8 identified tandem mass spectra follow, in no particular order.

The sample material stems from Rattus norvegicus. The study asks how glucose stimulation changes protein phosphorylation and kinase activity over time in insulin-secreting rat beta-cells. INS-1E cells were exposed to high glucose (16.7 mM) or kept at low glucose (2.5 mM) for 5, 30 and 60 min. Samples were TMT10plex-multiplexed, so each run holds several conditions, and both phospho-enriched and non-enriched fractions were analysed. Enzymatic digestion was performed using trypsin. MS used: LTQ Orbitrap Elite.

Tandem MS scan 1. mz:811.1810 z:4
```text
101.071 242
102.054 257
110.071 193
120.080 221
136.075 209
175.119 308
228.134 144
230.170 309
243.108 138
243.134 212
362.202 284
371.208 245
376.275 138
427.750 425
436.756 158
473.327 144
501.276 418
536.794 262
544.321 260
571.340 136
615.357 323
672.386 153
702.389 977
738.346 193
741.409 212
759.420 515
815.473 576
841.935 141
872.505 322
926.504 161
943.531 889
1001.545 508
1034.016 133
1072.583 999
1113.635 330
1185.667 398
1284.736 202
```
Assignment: (tmt)-VQNTSLEAIVQNASSDNQGIQLSAVQAAR - 99%
Mods: a TMT 6/10/11-plex tag on the N-terminus
Elemental formula: C132[13C]4H230N41[15N]O49
Theoretical neutral mass: 3240.6901 Da
Share of listed intensity explained: 73%
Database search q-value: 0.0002
Peak assignments: 175.119 [y1]; 544.321 [y5]; 615.357 [y6]; 702.389 [y7]; 815.473 [y8]; 943.531 [y9]; 1113.635 [y11]; 571.340 [b3]; 672.386 [b4]; 759.420 [b5]; 872.505 [b6]; 1001.545 [b7]; 1072.583 [b8]; 1185.667 [b9]; 1284.736 [b10]; 926.504 [y9-NH3]; 741.409 [b5-H2O]; 228.134 [int(VQ)]; 243.108 [int(QN)]; 243.134 [int(LE)]; 101.071 [imm(Q)]; 102.054 [imm(E)]; 230.170 [tag ion]

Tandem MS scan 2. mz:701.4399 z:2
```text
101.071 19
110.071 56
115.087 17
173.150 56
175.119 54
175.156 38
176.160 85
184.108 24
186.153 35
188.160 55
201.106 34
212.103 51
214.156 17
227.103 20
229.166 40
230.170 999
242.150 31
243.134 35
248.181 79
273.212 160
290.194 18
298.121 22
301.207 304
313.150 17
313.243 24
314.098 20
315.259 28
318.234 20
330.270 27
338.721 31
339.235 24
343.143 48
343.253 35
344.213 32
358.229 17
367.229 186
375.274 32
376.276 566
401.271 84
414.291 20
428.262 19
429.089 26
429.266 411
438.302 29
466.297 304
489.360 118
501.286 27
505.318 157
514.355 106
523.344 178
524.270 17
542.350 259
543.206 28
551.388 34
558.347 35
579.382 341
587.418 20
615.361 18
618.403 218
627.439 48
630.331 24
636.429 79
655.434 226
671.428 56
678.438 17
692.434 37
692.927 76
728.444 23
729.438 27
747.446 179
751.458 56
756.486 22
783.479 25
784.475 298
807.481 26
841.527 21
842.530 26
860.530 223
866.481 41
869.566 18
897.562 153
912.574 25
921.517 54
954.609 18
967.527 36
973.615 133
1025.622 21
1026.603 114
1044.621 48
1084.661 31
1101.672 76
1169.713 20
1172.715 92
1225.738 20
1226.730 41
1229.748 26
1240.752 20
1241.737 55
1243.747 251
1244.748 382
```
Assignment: (tmt)-AQLLELEK(tmt) - 99%
Mods: a TMT 6/10/11-plex tag on the N-terminus and a TMT 6/10/11-plex tag on K8
Elemental formula: C58[13C]8H114N12[15N]2O18
Theoretical neutral mass: 1400.8645 Da
Share of listed intensity explained: 56%
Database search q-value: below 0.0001
Peak assignments: 376.276 [y1]; 505.318 [y2]; 618.403 [y3]; 747.446 [y4]; 860.530 [y5]; 973.615 [y6]; 1101.672 [y7]; 301.207 [b1]; 429.266 [b2]; 542.350 [b3]; 655.434 [b4]; 784.475 [b5]; 897.562 [b6]; 1026.603 [b7]; 729.438 [y4-H2O]; 273.212 [a1]; 401.271 [a2]; 514.355 [a3]; 627.439 [a4]; 756.486 [a5]; 869.566 [a6]; 692.434 [precursor-H2O²⁺]; 692.927 [precursor-NH3²⁺]; 214.156 [int(QL-CO)]; 242.150 [int(QL)]; 243.134 [int(LE)]; 101.071 [imm(Q)]; 230.170 [tag ion]

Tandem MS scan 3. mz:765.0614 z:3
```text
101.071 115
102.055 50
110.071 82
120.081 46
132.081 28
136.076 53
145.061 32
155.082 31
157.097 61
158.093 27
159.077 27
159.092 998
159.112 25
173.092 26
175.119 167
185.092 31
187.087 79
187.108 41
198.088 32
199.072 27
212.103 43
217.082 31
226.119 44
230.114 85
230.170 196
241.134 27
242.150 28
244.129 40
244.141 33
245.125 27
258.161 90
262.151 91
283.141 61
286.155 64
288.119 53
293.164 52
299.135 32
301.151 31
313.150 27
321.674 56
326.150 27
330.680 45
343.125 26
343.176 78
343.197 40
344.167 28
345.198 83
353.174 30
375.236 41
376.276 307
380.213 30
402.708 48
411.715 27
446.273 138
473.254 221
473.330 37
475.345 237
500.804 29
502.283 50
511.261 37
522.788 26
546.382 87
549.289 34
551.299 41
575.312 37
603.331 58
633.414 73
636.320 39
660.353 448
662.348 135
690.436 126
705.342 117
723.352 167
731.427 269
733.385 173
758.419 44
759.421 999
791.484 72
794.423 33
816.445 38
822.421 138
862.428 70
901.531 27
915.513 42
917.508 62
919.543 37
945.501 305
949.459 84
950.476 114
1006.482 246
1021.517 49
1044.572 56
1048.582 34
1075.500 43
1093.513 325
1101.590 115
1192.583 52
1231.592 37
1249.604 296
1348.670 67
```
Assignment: (tmt)-GTNTGVWVGVSGSEASEALSR - 99%
Mods: a TMT 6/10/11-plex tag on the N-terminus
Elemental formula: C94[13C]4H158N27[15N]O35
Theoretical neutral mass: 2292.1549 Da
Share of listed intensity explained: 65%
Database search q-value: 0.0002
Peak assignments: 175.119 [y1]; 262.151 [y2]; 375.236 [y3]; 446.273 [y4]; 575.312 [y5]; 662.348 [y6]; 733.385 [y7]; 862.428 [y8]; 949.459 [y9]; 1006.482 [y10]; 1093.513 [y11]; 1192.583 [y12]; 1249.604 [y13]; 1348.670 [y14]; 502.283 [b3]; 603.331 [b4]; 660.353 [b5]; 759.421 [b6]; 945.501 [b7]; 1044.572 [b8]; 1101.590 [b9]; 158.093 [y1-NH3]; 244.141 [y2-H2O]; 245.125 [y2-NH3]; 1075.500 [y11-H2O]; 1231.592 [y13-H2O]; 731.427 [a6]; 917.508 [a7]; 145.061 [int(SG)]; 157.097 [int(GV)]; 159.077 [int(TG)]; 159.112 [int(VS-CO)]; 187.108 [int(VS)]; 199.072 [int(SE-H2O)]; 217.082 [int(SE)]; 226.119 [int(GVS-H2O)]; 244.129 [int(GVS)]; 258.161 [int(VW-CO)]; 286.155 [int(VW)]; 288.119 [int(SEA)]; 301.151 [int(GVSG)]; 343.176 [int(GVW)]; 343.197 [int(VGVS)]; 102.055 [imm(E)]; 159.092 [imm(W)]; 230.170 [tag ion]

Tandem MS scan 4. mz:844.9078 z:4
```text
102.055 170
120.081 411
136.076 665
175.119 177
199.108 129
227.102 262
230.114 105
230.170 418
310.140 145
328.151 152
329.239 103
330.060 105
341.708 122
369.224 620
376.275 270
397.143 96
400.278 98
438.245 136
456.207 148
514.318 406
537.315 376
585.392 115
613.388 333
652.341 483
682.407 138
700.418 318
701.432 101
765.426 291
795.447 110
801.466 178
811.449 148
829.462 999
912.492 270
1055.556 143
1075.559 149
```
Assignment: (tmt)-VANVSEPETQYSVLNNNDYFIDVS(ph)PPR - 99%
Mods: a TMT 6/10/11-plex tag on the N-terminus and phosphorylation on S24
Elemental formula: C143[13C]4H224N36[15N]O52P
Theoretical neutral mass: 3375.5863 Da
Share of listed intensity explained: 91%
Peak assignments: 175.119 [y1]; 369.224 [y3]; 329.239 [b1]; 400.278 [b2]; 514.318 [b3]; 613.388 [b4]; 700.418 [b5]; 829.462 [b6]; 1055.556 [b8]; 438.245 [y4-H3PO4]; 537.315 [y5-H3PO4]; 652.341 [y6-H3PO4]; 765.426 [y7-H3PO4]; 912.492 [y8-H3PO4]; 1075.559 [y9-H3PO4]; 682.407 [b5-H2O]; 811.449 [b6-H2O]; 585.392 [a4]; 801.466 [a6]; 199.108 [int(EP-CO)]; 227.102 [int(EP)]; 230.114 [int(TQ)]; 310.140 [int(PET-H2O)]; 328.151 [int(PET)]; 456.207 [int(PETQ)]; 102.055 [imm(E)]; 120.081 [imm(F)]; 136.076 [imm(Y)]; 230.170 [tag ion]

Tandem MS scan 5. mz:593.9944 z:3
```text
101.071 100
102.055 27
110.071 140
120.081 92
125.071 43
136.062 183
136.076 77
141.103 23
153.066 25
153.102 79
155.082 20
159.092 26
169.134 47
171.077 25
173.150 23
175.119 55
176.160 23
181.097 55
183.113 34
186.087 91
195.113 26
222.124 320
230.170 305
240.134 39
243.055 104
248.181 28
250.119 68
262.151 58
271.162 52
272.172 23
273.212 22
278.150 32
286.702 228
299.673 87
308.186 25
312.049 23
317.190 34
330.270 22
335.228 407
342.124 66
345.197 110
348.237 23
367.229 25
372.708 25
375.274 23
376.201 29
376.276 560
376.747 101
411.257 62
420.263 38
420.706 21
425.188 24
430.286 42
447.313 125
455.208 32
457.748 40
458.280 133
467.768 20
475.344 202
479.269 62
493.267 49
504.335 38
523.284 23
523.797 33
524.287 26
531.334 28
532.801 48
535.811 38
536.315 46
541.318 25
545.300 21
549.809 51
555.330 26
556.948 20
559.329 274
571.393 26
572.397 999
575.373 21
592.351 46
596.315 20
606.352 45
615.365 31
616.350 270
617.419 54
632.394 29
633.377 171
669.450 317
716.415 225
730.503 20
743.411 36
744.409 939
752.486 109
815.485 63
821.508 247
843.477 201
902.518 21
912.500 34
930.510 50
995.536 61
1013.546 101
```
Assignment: (tmt)-DLTGQVST(ph)PPVK(tmt) - 99%
Mods: a TMT 6/10/11-plex tag on the N-terminus, phosphorylation on T8 and a TMT 6/10/11-plex tag on K12
Elemental formula: C70[13C]8H133N16[15N]2O26P
Theoretical neutral mass: 1778.9585 Da
Share of listed intensity explained: 62%
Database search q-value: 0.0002
Peak assignments: 376.276 [y1]; 475.344 [y2]; 572.397 [y3]; 286.702 [y3²⁺]; 669.450 [y4]; 335.228 [y4²⁺]; 345.197 [b1]; 458.280 [b2]; 559.329 [b3]; 616.350 [b4]; 744.409 [b5]; 843.477 [b6]; 930.510 [b7]; 752.486 [y5-H3PO4]; 376.747 [y5-H3PO4²⁺]; 420.263 [y6-H3PO4²⁺]; 541.318 [b3-H2O]; 912.500 [b7-H2O]; 1013.546 [b8-H3PO4]; 430.286 [a2]; 531.334 [a3]; 716.415 [a5]; 815.485 [a6]; 902.518 [a7]; 186.087 [int(GQ)]; 195.113 [int(PP)]; 101.071 [imm(Q)]; 230.170 [tag ion]

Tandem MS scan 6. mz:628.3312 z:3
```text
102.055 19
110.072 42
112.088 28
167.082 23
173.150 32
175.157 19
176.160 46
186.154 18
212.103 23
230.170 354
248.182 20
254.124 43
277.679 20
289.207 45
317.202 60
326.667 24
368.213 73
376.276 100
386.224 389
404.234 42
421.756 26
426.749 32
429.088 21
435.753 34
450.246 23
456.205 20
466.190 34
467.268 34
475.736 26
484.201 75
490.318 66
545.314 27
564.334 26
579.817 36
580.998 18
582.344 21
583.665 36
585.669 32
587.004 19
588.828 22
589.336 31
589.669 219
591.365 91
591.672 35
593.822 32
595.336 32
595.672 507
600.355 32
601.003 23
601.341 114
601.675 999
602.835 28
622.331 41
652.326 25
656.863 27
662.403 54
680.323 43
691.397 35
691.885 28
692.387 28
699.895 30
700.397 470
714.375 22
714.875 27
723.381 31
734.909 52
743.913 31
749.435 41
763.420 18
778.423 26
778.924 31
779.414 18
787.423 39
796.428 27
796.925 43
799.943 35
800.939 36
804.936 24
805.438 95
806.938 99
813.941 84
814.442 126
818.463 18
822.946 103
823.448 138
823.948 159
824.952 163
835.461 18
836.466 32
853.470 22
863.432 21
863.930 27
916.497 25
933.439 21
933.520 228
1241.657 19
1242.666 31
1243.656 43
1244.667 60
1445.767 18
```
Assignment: (tmt)-SS(ph)PVNRPSSATNK(tmt) - 99%
Mods: a TMT 6/10/11-plex tag on the N-terminus, phosphorylation on S2 and a TMT 6/10/11-plex tag on K13
Elemental formula: C70[13C]8H134N21[15N]2O28P
Theoretical neutral mass: 1881.9715 Da
Share of listed intensity explained: 44%
Peak assignments: 376.276 [y1]; 490.318 [y2]; 591.365 [y3]; 662.403 [y4]; 749.435 [y5]; 836.466 [y6]; 933.520 [y7]; 467.268 [y7²⁺]; 545.314 [y8²⁺]; 700.397 [y11²⁺]; 317.202 [b1]; 484.201 [b2]; 680.323 [b4]; 475.736 [b6²⁺]; 818.463 [y6-H2O]; 916.497 [y7-NH3]; 593.822 [y9-NH3²⁺]; 691.397 [y11-H2O²⁺]; 691.885 [y11-NH3²⁺]; 734.909 [y12-H3PO4²⁺]; 386.224 [b2-H3PO4]; 466.190 [b2-H2O]; 582.344 [b4-H3PO4]; 933.439 [b6-NH3]; 426.749 [b6-H3PO4²⁺]; 289.207 [a1]; 456.205 [a2]; 652.326 [a4]; 595.672 [precursor-H3PO4³⁺]; 622.331 [precursor-H2O³⁺]; 112.088 [imm(R-NH3)]; 230.170 [tag ion]; 692.387 [y11-NH3²⁺ M+1]

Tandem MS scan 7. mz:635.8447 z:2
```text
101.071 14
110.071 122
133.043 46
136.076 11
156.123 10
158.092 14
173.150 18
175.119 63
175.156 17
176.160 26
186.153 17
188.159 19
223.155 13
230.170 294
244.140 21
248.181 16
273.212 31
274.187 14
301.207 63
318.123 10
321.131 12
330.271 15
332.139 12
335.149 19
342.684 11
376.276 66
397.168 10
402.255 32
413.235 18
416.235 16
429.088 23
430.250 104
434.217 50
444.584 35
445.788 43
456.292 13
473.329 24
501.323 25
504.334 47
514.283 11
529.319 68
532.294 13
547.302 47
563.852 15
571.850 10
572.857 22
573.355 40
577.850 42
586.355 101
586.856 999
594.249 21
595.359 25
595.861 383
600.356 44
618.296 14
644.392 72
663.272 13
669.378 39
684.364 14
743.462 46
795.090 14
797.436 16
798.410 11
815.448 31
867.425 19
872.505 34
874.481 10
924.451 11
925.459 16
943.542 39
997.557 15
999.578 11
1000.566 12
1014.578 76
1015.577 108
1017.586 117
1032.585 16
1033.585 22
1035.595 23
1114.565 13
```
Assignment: (tmt)-AEVAS(ph)QK(tmt) - 99%
Mods: a TMT 6/10/11-plex tag on the N-terminus, phosphorylation on S5 and a TMT 6/10/11-plex tag on K7
Elemental formula: C46[13C]8H94N11[15N]2O19P
Theoretical neutral mass: 1269.6736 Da
Share of listed intensity explained: 50%
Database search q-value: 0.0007
Peak assignments: 376.276 [y1]; 504.334 [y2]; 301.207 [b1]; 430.250 [b2]; 529.319 [b3]; 600.356 [b4]; 573.355 [y3-H3PO4]; 644.392 [y4-H3PO4]; 743.462 [y5-H3PO4]; 872.505 [y6-H3PO4]; 669.378 [b5-H3PO4]; 797.436 [b6-H3PO4]; 273.212 [a1]; 402.255 [a2]; 501.323 [a3]; 586.856 [precursor-H3PO4²⁺]; 101.071 [imm(Q)]; 230.170 [tag ion]

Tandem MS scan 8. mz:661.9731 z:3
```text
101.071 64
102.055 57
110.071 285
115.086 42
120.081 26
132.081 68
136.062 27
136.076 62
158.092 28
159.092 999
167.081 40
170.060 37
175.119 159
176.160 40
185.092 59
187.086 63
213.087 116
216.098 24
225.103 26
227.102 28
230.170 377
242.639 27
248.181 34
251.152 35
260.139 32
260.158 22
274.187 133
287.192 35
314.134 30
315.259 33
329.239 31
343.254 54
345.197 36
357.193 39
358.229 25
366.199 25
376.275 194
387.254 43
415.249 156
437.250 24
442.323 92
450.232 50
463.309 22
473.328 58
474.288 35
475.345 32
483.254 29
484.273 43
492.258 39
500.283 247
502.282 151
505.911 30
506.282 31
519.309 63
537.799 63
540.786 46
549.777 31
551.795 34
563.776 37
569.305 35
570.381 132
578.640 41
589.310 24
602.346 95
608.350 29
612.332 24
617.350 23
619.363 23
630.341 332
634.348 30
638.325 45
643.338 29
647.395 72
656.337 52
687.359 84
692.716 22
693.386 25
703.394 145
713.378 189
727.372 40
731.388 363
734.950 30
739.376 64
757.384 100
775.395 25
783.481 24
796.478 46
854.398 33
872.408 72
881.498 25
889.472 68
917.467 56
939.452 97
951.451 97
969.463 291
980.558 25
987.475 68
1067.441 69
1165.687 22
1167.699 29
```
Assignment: (tmt)-GQSQTWPDTSS(ph)PEVR - 85%; else (tmt)-GQSQTWPDTS(ph)SPEVR - 10%
Mods: a TMT 6/10/11-plex tag on the N-terminus and phosphorylation on S11
Elemental formula: C78[13C]4H128N22[15N]O32P
Theoretical neutral mass: 1982.8938 Da
Share of listed intensity explained: 60%
Peak assignments under the best match: 175.119 [y1]; 274.187 [y2]; 500.283 [y4]; 1067.441 [y9]; 287.192 [b1]; 415.249 [b2]; 502.282 [b3]; 630.341 [b4]; 731.388 [b5]; 917.467 [b6]; 158.092 [y1-NH3]; 483.254 [y4-NH3]; 569.305 [y5-H3PO4]; 656.337 [y6-H3PO4]; 757.384 [y7-H3PO4]; 872.408 [y8-H3PO4]; 969.463 [y9-H3PO4]; 484.273 [b3-H2O]; 612.332 [b4-H2O]; 713.378 [b5-H2O]; 387.254 [a2]; 474.288 [a3]; 602.346 [a4]; 703.394 [a5]; 889.472 [a6]; 185.092 [int(PD-CO)]; 213.087 [int(PD)]; 216.098 [int(QS)]; 227.102 [int(PE)]; 314.134 [int(PDT)]; 101.071 [imm(Q)]; 102.055 [imm(E)]; 159.092 [imm(W)]; 230.170 [tag ion]